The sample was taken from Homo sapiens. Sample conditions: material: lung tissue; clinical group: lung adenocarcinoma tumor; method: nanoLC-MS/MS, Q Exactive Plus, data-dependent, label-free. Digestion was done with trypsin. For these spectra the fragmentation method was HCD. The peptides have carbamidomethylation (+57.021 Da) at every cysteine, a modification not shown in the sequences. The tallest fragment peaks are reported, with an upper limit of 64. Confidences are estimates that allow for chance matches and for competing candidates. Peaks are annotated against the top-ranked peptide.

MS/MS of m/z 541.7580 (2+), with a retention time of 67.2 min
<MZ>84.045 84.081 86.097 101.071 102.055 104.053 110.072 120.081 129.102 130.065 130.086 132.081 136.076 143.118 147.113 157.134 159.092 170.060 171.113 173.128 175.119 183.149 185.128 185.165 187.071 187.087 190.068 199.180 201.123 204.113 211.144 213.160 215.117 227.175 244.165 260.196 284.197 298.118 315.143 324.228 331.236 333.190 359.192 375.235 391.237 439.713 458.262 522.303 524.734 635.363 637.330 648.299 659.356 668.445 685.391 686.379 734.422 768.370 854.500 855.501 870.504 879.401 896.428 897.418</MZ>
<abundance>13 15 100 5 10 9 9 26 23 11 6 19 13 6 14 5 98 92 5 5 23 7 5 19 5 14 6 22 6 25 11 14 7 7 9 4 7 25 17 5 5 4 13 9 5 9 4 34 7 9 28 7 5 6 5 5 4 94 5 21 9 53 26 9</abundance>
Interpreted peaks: y1 at 175.119, y3 at 375.235, y4 at 522.303, y5 at 637.330, y6 at 768.370, y7 at 896.428, b2 at 315.143, y7-NH3 at 879.401, y7-H2O²⁺ at 439.713, b2-NH3 at 298.118, internal TV-CO at 173.128, internal TV at 201.123, immonium Q-NH3 at 84.045, immonium Q at 101.071, immonium M at 104.053, immonium F at 120.081, immonium W at 159.092
Proposed sequence: WQMN(+0.98)FTVR (0.99)
Mods: deamidation on N4
Chemical formula: C49H71N13O13S
Precursor error: -0.0 ppm
Share of listed intensity explained: 44%
Bonds covered: 6 of 7